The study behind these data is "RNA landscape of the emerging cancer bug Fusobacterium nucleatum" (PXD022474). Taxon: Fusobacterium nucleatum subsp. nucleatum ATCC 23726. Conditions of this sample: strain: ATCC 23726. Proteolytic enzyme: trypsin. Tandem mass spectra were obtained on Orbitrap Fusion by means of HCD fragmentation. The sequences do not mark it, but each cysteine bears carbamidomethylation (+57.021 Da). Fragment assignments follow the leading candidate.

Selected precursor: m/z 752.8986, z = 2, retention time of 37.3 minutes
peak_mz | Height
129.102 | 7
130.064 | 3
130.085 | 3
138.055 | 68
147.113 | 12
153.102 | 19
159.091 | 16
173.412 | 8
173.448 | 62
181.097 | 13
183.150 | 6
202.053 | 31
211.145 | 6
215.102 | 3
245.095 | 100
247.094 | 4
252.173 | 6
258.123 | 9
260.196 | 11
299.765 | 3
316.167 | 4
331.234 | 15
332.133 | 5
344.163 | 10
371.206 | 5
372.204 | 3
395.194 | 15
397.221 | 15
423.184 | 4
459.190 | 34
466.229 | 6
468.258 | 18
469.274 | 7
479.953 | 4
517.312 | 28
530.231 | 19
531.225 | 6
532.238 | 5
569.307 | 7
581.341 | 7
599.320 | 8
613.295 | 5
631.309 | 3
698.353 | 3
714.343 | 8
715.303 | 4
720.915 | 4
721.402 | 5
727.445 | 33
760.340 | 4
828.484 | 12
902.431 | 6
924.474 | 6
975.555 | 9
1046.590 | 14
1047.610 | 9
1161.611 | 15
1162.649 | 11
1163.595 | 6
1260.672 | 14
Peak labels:
y1-H2O: 129.102
y1-NH3: 130.085
y1: 147.113
imm. W: 159.091
b2-CH4SO: 181.097
int(PI-CO): 183.150
int(PI): 211.145
int(VD): 215.102
b2: 245.095
int(WA): 258.123
y2: 260.196
a3: 316.167
y3: 331.234
b3: 344.163
int(IWA): 371.206
b4-CH4SO: 395.194
int(PIW): 397.221
b4: 459.190
b5-CH4SO: 466.229
int(PIWA): 468.258
y4: 517.312
b5: 530.231
int(PIWAL): 581.341
b6-CH4SO: 613.295
b7-CH4SO: 714.343
y6: 727.445
b7-H2O: 760.340
y7: 828.484
y8: 975.555
y9: 1046.590
y10: 1161.611
Proposed sequence: [Delta:H(2)C(2)]-AM[Oxidation]VDAFTPIWALK
Estimated probability: 90%
Calculated mass: 1503.7796 Da; Backbone bonds with an ion: 10 of 12; Source protein: Glutamate dehydrogenase (gluD, D5RE87)